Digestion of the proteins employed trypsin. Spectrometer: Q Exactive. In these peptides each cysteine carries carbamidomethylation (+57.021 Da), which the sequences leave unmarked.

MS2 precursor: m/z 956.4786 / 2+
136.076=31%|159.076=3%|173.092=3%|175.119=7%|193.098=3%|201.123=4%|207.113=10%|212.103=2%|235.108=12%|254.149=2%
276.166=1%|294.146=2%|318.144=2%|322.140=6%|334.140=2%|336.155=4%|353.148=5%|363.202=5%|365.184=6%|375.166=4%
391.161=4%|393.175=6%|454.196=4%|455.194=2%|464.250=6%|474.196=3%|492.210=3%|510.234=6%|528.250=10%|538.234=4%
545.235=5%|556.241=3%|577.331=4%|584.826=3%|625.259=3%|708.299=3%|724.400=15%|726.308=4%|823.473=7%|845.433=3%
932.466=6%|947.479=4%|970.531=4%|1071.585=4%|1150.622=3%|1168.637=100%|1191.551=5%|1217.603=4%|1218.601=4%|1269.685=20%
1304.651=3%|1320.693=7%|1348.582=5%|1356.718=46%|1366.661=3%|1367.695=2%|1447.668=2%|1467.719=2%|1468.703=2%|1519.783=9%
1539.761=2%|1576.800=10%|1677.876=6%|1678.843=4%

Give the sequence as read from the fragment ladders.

A neutral mass of 1910.943 Da follows from the precursor at m/z 956.4786 with charge 2+.

Series: y; read from: C-terminus; start: water plus a proton (19.018):
y1 175.119: +156.101 = R
y2 276.166: +101.047 = T
y3 363.202: +87.036 = S
y4 464.250: +101.048 = T
y5 577.331: +113.081 = L/I
y6 724.400: +147.069 = F
y7 823.473: +99.073 = V
y8 970.531: +147.058 = F
y9 1071.585: +101.054 = T
y10 1168.637: +97.052 = P
y11 1269.685: +101.048 = T
y12 1356.718: +87.033 = S
y13 1519.783: +163.065 = Y
y14 1576.800: +57.017 = G
Step from the last y ion to MH+: 335.15 = a gap (residues unknown)

In the b series, reading runs from the N-terminus and begins at a proton (1.007):
b2 235.108: +234.101 = maybe A + Y, or F + S, or H + P; order not shown
b3 336.155: +101.047 = T
b4 393.175: +57.020 = G
b5 556.241: +163.066 = Y

These singly charged ions give only part of the sequence: <234.101>TGYSTPTFVFLTSTR. I and L are not distinguished.

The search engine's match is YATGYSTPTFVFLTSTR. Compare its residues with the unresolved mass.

234.101: YA, 234.100 by calculation
The peptide's calculated mass is 1910.941 Da.

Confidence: confident
Assignments:
  1168.637 y10
  1356.718 y12
  136.076 immonium Y
  1269.685 y11
  724.400 y6
  235.108 b2
  207.113 a2
  1576.800 y14
  1519.783 y13
  823.473 y7
  175.119 y1
  393.175 b4
  464.250 y4
  322.140 int TGY
  365.184 a4
  363.202 y3
  577.331 y5
  1071.585 y9
  726.308 b7-H2O
  970.531 y8
  538.234 b5-H2O
  947.479 precursor-H2O^2
  336.155 b3
  375.166 b4-H2O
  159.076 int TG
  556.241 b5
  625.259 b6-H2O
  173.092 int AT
  1150.622 y10-H2O
  584.826 y10^2
  318.144 b3-H2O
  276.166 y2